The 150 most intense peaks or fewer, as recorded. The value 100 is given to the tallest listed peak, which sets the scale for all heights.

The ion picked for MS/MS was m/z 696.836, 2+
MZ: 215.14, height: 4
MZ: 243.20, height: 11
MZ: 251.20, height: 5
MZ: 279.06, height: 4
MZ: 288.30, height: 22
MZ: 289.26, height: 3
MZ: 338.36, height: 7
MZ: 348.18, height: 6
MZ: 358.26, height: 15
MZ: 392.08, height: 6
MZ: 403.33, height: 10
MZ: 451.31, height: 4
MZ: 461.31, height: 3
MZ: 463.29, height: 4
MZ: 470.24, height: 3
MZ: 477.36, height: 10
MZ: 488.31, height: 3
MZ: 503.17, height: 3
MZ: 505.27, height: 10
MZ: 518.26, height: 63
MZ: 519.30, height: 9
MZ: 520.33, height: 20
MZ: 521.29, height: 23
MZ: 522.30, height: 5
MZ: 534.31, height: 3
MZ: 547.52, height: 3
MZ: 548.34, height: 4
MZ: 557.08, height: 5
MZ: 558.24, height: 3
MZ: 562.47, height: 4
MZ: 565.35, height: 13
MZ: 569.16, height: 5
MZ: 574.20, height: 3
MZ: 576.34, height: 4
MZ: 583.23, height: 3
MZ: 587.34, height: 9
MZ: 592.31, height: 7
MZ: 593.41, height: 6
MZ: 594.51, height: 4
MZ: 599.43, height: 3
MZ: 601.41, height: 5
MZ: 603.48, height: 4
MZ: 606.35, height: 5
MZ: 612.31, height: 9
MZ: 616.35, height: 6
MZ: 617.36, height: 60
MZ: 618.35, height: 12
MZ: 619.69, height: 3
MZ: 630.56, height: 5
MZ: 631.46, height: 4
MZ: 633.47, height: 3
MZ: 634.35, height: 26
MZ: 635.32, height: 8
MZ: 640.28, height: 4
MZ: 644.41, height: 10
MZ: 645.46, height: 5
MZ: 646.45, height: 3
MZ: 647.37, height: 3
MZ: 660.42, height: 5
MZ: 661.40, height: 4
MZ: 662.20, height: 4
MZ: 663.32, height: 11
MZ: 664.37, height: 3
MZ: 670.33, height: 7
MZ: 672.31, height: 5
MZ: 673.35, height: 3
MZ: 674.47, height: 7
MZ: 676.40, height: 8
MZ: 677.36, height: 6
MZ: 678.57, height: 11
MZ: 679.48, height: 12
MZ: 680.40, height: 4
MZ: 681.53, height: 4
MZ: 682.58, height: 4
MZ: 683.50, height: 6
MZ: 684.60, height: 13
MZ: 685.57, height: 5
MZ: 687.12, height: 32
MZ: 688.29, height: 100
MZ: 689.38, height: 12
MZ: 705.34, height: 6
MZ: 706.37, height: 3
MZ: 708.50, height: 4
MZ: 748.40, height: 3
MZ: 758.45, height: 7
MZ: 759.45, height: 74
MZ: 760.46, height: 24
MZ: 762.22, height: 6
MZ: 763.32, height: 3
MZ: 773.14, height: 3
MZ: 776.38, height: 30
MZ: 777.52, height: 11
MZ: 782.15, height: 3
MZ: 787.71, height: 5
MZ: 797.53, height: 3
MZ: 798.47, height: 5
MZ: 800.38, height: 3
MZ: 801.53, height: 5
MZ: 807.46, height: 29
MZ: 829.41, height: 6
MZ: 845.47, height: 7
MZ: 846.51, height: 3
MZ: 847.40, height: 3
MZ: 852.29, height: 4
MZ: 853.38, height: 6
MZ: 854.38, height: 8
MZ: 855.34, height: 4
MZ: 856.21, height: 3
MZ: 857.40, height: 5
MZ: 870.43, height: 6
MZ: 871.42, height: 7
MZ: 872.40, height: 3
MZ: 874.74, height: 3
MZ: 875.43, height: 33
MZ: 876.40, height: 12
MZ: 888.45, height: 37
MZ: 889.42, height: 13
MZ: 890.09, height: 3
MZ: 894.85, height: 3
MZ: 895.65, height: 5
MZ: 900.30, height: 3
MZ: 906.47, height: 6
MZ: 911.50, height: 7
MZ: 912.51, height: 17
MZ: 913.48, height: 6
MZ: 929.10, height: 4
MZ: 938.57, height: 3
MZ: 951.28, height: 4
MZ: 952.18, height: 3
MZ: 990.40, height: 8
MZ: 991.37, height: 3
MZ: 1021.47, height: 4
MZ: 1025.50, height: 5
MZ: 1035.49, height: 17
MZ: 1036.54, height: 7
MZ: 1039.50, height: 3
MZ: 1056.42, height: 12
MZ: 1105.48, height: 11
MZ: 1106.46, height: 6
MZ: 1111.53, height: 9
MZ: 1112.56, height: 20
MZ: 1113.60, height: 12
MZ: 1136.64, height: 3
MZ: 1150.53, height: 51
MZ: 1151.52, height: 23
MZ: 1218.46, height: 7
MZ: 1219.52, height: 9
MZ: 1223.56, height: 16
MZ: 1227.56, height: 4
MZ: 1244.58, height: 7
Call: IEDFEAAVDDIR (firm, 99%)
Chemical formula: C60H93N15O23
Calculated monoisotopic mass: 1391.6569 Da
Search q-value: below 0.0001
Stretches of unproven order: I1-E2, I11-R12
Marked peaks: a2 = 215.14, b2 = 243.20, y2 = 288.30, b3 = 358.26, y3 = 403.33, b4 = 505.27, y4 = 518.26, y4 M+1 = 519.30, a5 = 606.35, b5-18 = 616.35, y5 = 617.36, y5 M+1 = 618.35, b5 = 634.35, b5 M+1 = 635.32, y6-18 = 670.33, b6 = 705.34, b6 M+1 = 706.37, b7-18 = 758.45, y7 = 759.45, y7 M+1 = 760.46, b7 = 776.38, b7 M+1 = 777.52, b8-18 = 857.40, y8-18 = 870.43, y8-17 = 871.42, y8-17 M+1 = 872.40, b8 = 875.43, b8 M+1 = 876.40, y8 = 888.45, y8 M+1 = 889.42, b9 = 990.40, b9 M+1 = 991.37, y9 = 1035.49, y9 M+1 = 1036.54, b10 = 1105.48, b10 M+1 = 1106.46, y10 = 1150.53, y10 M+1 = 1151.52

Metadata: In terms of species, the sample is from Magallana gigas. Proteolysis was carried out with trypsin. Expect fragment mass errors of up to 0.5 m/z.